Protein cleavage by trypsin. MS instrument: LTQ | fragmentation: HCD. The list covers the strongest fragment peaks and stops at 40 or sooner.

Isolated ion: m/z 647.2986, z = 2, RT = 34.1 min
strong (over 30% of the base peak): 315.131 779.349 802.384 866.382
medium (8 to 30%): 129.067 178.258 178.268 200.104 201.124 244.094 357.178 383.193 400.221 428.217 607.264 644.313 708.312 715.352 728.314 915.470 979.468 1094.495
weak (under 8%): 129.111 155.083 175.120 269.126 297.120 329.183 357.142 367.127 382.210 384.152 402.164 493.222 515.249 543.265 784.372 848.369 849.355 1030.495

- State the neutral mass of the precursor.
  Neutral mass: 1292.583 Da; formula: (m/z − 1.00728) × 2.

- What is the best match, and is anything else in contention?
  1. AGADISATNNGM[+15.9949]R: near certain

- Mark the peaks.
  b2 129.07
y1 175.12
b3 200.10
int IS 201.12
int GAD 244.09
b4-H2O 297.12
b4 315.13
int GADI 357.18
a5 400.22
b5 428.22
y4 493.22
b6 515.25
y5-CH4SO 543.27
y5 607.26
y6-CH4SO 644.31
y6 708.31
y7-CH4SO 715.35
y7 779.35
y8-CH4SO 802.38
y8-H2O 848.37
y8-NH3 849.36
y8 866.38
y9-CH4SO 915.47
y9 979.47
y10-CH4SO 1030.50
y10 1094.50

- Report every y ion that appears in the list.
  y1, y4, y5, y6, y7, y8, y9 and y10.